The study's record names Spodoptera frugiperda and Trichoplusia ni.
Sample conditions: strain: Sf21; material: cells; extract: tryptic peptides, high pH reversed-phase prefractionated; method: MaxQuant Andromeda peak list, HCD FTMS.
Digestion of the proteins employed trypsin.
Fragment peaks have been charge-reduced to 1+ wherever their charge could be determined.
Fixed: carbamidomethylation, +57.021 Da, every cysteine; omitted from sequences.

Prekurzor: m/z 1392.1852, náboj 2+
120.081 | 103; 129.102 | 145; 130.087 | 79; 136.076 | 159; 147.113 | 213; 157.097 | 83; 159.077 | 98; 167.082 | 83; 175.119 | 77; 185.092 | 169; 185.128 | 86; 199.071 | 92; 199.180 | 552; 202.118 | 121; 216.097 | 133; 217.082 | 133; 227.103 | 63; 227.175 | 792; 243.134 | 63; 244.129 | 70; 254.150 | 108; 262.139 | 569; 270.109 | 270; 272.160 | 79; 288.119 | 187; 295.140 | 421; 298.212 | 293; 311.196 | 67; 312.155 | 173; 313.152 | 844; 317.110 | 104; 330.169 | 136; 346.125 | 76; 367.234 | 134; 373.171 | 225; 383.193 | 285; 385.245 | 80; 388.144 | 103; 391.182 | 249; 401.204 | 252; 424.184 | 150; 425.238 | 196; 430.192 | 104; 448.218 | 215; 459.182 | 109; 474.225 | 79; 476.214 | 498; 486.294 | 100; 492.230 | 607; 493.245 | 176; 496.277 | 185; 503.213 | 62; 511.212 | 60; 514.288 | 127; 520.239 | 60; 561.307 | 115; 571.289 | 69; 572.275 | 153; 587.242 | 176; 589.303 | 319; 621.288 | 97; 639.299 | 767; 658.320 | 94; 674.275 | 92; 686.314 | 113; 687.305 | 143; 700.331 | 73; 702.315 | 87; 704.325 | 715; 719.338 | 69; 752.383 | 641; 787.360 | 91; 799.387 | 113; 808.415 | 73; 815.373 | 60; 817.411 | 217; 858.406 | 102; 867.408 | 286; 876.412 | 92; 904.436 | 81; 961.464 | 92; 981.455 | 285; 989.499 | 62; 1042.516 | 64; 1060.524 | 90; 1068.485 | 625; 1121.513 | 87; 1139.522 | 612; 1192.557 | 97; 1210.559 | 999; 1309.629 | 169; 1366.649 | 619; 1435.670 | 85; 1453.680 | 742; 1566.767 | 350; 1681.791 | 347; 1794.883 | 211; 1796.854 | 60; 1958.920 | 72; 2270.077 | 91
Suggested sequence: ILASEPSQYLDLSGVAASNDLFTEDK
How sure: almost certain
Mods: none; Chemical formula: C122H191N29O45; Mass error: +0.3 ppm; Matched intensity: 79%; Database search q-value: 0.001; Order taken from the database: P6-Y9
Peak labels: F immonium at 120.081, y1-18 at 129.102, y1-17 at 130.087, Y immonium at 136.076, y1 at 147.113, GV internal at 157.097, AS internal at 159.077, PS-18 internal at 167.082, PS internal at 185.092, LA internal at 185.128, SE-18 internal at 199.071, a2 at 199.180, SQ internal at 216.097, SE internal at 217.082, EP internal at 227.103, b2 at 227.175, y2-18 at 244.129, LAS-18 internal at 254.150, y2 at 262.139, ASE-18 internal at 270.109, LAS internal at 272.160, ASE internal at 288.119, PSQ-18 internal at 295.140, b3 at 298.212, PSQ internal at 313.152, SND internal at 317.110, TED internal at 346.125, b4-18 at 367.234, y3-18 at 373.171, b4 at 385.245, ASND internal at 388.144, y3 at 391.182, LASE internal at 401.204, SNDL internal at 430.192, y4-18 at 474.225, PSQY internal at 476.214, a5 at 486.294, y4 at 492.230, b5-18 at 496.277, b5 at 514.288, QYLD internal at 520.239, y5-18 at 621.288, y5 at 639.299, PSQYLD internal at 704.325, y6 at 752.383, b8-18 at 808.415, y7 at 867.408, y8 at 981.455, b9 at 989.499, y9 at 1068.485, y10-18 at 1121.513, y10 at 1139.522, y11-18 at 1192.557, y11 at 1210.559, y12 at 1309.629, y13 at 1366.649, y14-18 at 1435.670, y14 at 1453.680, y15 at 1566.767, y16 at 1681.791, y17 at 1794.883, y21 at 2270.077